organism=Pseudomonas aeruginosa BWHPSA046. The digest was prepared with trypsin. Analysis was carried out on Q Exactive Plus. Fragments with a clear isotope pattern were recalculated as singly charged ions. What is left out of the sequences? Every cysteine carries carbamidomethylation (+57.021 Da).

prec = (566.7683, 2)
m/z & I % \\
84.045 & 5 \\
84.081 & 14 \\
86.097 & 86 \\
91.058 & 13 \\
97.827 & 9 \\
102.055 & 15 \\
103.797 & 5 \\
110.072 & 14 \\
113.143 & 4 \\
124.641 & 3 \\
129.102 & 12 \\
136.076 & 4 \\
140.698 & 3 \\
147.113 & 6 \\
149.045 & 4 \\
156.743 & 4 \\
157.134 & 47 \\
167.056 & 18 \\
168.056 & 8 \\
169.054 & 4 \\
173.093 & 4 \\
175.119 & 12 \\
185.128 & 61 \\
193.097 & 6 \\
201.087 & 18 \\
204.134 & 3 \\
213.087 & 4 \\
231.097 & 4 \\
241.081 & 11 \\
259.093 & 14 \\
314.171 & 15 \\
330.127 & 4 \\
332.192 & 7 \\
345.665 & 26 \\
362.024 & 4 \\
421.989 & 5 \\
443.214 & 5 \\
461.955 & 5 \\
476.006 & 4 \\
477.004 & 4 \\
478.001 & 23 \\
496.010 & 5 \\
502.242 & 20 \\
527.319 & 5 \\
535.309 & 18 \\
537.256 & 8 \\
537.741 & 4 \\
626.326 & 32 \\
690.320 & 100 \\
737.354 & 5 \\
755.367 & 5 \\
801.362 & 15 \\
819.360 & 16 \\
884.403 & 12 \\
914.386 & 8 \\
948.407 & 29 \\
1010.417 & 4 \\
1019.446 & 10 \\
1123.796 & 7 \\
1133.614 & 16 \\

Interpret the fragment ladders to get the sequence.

From precursor m/z 566.7683 and charge 2+, the neutral mass comes to 1131.522 Da.

y ions in order from the C-terminus, measured from water plus a proton (19.018):
y1 147.113: +128.095 = K
y2 204.134: +57.021 = G
y3 332.192: +128.058 = Q
y(n) 690.320: +358.128 = an unresolved gap
y(n) 819.360: +129.040 = E
y(n) 948.407: +129.047 = E
y(n) 1019.446: +71.039 = A
Whole peptide (MH+) minus the last y ion: 113.08 = L/I

The b ladder begins at 1.007 (a proton) and is read from the N-terminus:
b2 185.128: +184.121 = a gap, perhaps A + L/I
b3 314.171: +129.043 = E
b4 443.214: +129.043 = E

That gives LAEE[358.128 Da]QGK; these steps do not settle the rest. L = Leu or Ile.

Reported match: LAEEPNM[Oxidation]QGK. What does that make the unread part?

358.128 = PNM[Oxidation] (calculated 358.131)
Calculated mass 1131.523 Da; observed 1131.522 Da.

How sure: confident
Identified fragments:
- 147.113: y1
- 204.134: y2
- 332.192: y3
- 690.320: y6
- 345.665: y6 2+
- 819.360: y7
- 948.407: y8
- 1019.446: y9
- 185.128: b2
- 314.171: b3
- 443.214: b4
- 129.102: y1-H2O
- 626.326: y6-CH4SO
- 755.367: y7-CH4SO
- 801.362: y7-H2O
- 157.134: a2
- 173.093: int AE-CO
- 201.087: int AE
- 231.097: int EE-CO
- 241.081: int EE-H2O
- 259.093: int EE
- 330.127: int AEE
- 84.045: imm E-H2O
- 84.081: imm K-NH3
- 86.097: imm L/I
- 102.055: imm E